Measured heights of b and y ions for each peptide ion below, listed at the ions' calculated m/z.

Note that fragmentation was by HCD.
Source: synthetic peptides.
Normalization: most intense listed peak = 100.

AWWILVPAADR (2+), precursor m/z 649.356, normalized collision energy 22
	175.1190 (1%) [y1]
	258.1237 (37%) [b2]
	432.2201 (2%) [y4]
	444.2030 (56%) [b3]
	520.7980 (33%) [y9++]
	529.2729 (100%) [y5]
	557.2871 (39%) [b4]
	613.8376 (3%) [y10++]
	628.3413 (71%) [y6]
	670.3712 (34%) [b5]
	741.4254 (98%) [y7]
	769.4396 (32%) [b6]
	854.5094 (49%) [y8]
	1040.5887 (41%) [y9]

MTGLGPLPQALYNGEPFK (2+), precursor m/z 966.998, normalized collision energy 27
	147.1128 (2%) [y1]
	233.0954 (6%) [b2]
	290.1169 (12%) [b3]
	294.1812 (1%) [y2]
	391.2340 (24%) [y3]
	403.2010 (9%) [b4]
	460.2224 (10%) [b5]
	520.2766 (1%) [y4]
	557.2752 (3%) [b6]
	577.2980 (6%) [y5]
	632.3220 (30%) [y11++]
	670.3593 (19%) [b7]
	688.8641 (2%) [y12++]
	691.3409 (7%) [y6]
	737.3904 (15%) [y13++]
	765.9012 (32%) [y14++]
	822.4432 (8%) [y15++]
	850.9540 (17%) [y16++]
	854.4043 (14%) [y7]
	895.4706 (3%) [b9]
	901.4778 (6%) [y17++]
	966.5077 (15%) [b10]
	967.4883 (100%) [y8]
	1038.5255 (11%) [y9]
	1079.5918 (3%) [b11]
	1166.5841 (2%) [y10]
	1242.6552 (2%) [b12]
	1263.6368 (81%) [y11]
	1376.7208 (3%) [y12]
	1473.7737 (17%) [y13]
	1530.7952 (15%) [y14]
	1542.7621 (2%) [b15]

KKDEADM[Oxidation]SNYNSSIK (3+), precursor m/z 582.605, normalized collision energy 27
	129.1022 (20%) [b2++]
	147.1128 (30%) [y1]
	257.1972 (4%) [b2]
	260.1969 (9%) [y2]
	344.1690 (20%) [b6++]
	347.2289 (11%) [y3]
	356.1872 (7%) [y6++]
	372.2242 (6%) [b3]
	413.2087 (6%) [y7++]
	417.6867 (30%) [b7++]
	434.2609 (24%) [y4]
	456.7247 (7%) [y8++]
	461.2028 (19%) [b8++]
	518.2242 (35%) [b9++]
	530.2424 (26%) [y9++]
	548.3038 (67%) [y5]
	572.3038 (17%) [b5]
	587.7559 (7%) [y10++]
	599.7559 (17%) [b10++]
	656.7773 (7%) [b11++]
	687.3308 (33%) [b6]
	700.2933 (6%) [b12++]
	711.3672 (100%) [y6]
	743.8094 (7%) [b13++]
	800.3514 (9%) [b14++]
	809.3567 (13%) [y14++]
	825.4101 (48%) [y7]
	834.3662 (9%) [b7]
	912.4421 (59%) [y8]
	921.3982 (6%) [b8]
	1035.4412 (6%) [b9]
	1059.4775 (4%) [y9]

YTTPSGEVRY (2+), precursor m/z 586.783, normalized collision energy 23
	182.0812 (2%) [y1]
	265.1183 (19%) [b2]
	338.1823 (1%) [y2]
	366.1660 (5%) [b3]
	404.2034 (33%) [y7++]
	437.2507 (4%) [y3]
	454.7273 (57%) [y8++]
	463.2187 (1%) [b4]
	496.2458 (3%) [b9++]
	505.2511 (1%) [y9++]
	566.2933 (1%) [y4]
	623.3148 (4%) [y5]
	710.3468 (6%) [y6]
	736.3148 (1%) [b7]
	807.3995 (100%) [y7]
	908.4472 (37%) [y8]
	991.4843 (1%) [b9]
	1009.4949 (6%) [y9]

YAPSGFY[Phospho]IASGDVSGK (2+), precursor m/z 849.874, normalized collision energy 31
	147.1128 (3%) [y1]
	204.1343 (7%) [y2]
	235.1077 (4%) [b2]
	291.1663 (16%) [y3]
	332.1605 (1%) [b3]
	390.2347 (11%) [y4]
	505.2617 (2%) [y5]
	562.2831 (8%) [y6]
	612.2708 (3%) [y11++]
	640.7816 (3%) [y12++]
	649.3151 (16%) [y7]
	684.2976 (4%) [y13++]
	720.3522 (23%) [y8]
	732.8240 (100%) [y14++]
	768.3425 (6%) [y15++]
	833.4363 (13%) [y9]
	979.3961 (1%) [b8]
	1076.4659 (16%) [y10]
	1223.5344 (7%) [y11]
	1280.5559 (13%) [y12]
	1367.5879 (10%) [y13]
	1464.6406 (5%) [y14]

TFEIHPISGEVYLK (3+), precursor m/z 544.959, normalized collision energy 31
	147.1128 (15%) [y1]
	249.1234 (21%) [b2]
	260.1969 (14%) [y2]
	314.6581 (2%) [b5++]
	363.1845 (4%) [b6++]
	378.1660 (7%) [b3]
	423.2602 (12%) [y3]
	491.2500 (1%) [b4]
	503.2844 (16%) [y9++]
	522.3286 (8%) [y4]
	571.8138 (25%) [y10++]
	628.3090 (6%) [b5]
	651.3712 (1%) [y5]
	692.8772 (23%) [y12++]
	708.3926 (10%) [y6]
	766.4114 (13%) [y13++]
	795.4247 (35%) [y7]
	838.4457 (3%) [b7]
	908.5088 (11%) [y8]
	1005.5615 (100%) [y9]
	1111.5419 (3%) [b10]
	1142.6205 (2%) [y10]
	1210.6102 (2%) [b11]

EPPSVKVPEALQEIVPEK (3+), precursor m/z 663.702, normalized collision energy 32
	147.1128 (8%) [y1]
	227.1026 (20%) [b2]
	276.1554 (4%) [y2]
	369.2133 (2%) [b7++]
	373.2082 (100%) [y3]
	421.7346 (4%) [y7++]
	472.2766 (16%) [y4]
	478.2766 (2%) [y8++]
	585.3607 (13%) [y5]
	626.8428 (5%) [y11++]
	714.4033 (26%) [y6]
	737.4192 (3%) [b7]
	740.4245 (2%) [y13++]
	842.4618 (23%) [y7]
	882.0011 (10%) [y16++]
	955.5459 (6%) [y8]
	1026.5830 (4%) [y9]
	1252.6783 (12%) [y11]

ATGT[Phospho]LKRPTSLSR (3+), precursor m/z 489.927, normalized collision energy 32
	173.0921 (41%) [b2]
	175.1190 (29%) [y1]
	330.6874 (9%) [y6++]
	375.2350 (12%) [y3]
	408.7379 (32%) [y7++]
	462.2671 (9%) [y4]
	472.7854 (100%) [y8++]
	529.3275 (94%) [y9++]
	563.3148 (12%) [y5]
	647.3318 (7%) [b12++]
	648.3452 (16%) [y11++]
	660.3675 (45%) [y6]
	698.8690 (19%) [y12++]